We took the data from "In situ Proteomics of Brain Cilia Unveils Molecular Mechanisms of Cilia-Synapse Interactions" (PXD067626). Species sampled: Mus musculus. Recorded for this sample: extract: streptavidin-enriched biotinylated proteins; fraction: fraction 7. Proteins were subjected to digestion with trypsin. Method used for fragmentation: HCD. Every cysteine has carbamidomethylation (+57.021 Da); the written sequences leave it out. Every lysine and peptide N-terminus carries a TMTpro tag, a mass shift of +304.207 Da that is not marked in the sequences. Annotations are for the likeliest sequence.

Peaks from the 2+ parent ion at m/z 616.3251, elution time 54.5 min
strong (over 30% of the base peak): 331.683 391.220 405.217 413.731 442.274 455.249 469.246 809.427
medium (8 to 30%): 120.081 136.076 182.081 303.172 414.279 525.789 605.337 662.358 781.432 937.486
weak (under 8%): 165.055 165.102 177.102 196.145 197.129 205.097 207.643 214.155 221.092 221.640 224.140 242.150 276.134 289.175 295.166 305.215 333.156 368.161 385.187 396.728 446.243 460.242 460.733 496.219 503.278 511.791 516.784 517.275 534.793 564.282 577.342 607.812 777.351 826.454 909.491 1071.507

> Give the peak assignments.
{"182.081": "y1 +Y", "295.166": "y2 +L", "442.274": "b1 +H", "605.337": "b2 +Y", "662.358": "b3 +G", "809.427": "b4 +F", "405.217": "b4^2+", "937.486": "b5 +Q", "469.246": "b5^2+", "525.789": "b6^2+ +L", "460.242": "b5-H2O^2+", "460.733": "b5-NH3^2+", "516.784": "b6-H2O^2+", "517.275": "b6-NH3^2+", "414.279": "a1", "577.342": "a2", "781.432": "a4", "909.491": "a5", "607.812": "p-NH3^2+", "177.102": "int GF-CO", "205.097": "int GF", "214.155": "int QL-CO", "221.092": "int YG", "242.150": "int QL", "276.134": "int FQ", "333.156": "int GFQ", "368.161": "int YGF", "446.243": "int GFQL", "496.219": "int YGFQ", "120.081": "imm. F", "136.076": "imm. Y", "305.215": "tag ion"}

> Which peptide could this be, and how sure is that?
HYGFQLY
Chance of being right: 98%